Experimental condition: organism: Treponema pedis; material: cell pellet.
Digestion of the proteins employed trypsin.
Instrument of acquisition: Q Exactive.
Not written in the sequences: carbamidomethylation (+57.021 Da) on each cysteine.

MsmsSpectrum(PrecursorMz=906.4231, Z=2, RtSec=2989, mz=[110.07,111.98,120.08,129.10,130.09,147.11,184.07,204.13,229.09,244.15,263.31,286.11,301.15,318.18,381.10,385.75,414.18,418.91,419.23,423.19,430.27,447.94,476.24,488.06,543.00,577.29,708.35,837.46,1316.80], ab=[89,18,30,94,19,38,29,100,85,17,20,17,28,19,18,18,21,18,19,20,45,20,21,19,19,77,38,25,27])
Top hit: NNGEFFHEFITGTNGK
Certainty: 99%
Formula: C81H114N22O26 | Monoisotopic mass: 1810.8275 Da | Error: +2.3 ppm | Bond coverage: 9 of 15 | Protein match: Glycine dehydrogenase subunit 1 (gcvP1, S5ZVJ8) | Neutral mass: 1810.832 Da | Order taken from the database: E4-E8, F9-I10
Labelled peaks:
110.07	imm(H)
120.08	imm(F)
129.10	y(1)-H2O
130.09	y(1)-NH3
147.11	y(1)
204.13	y(2)
229.09	b(2)
286.11	b(3)
301.15	y(3)-NH3
318.18	y(3)
414.18	internal FHE
419.23	y(4)
476.24	y(5)
577.29	y(6)
837.46	y(8)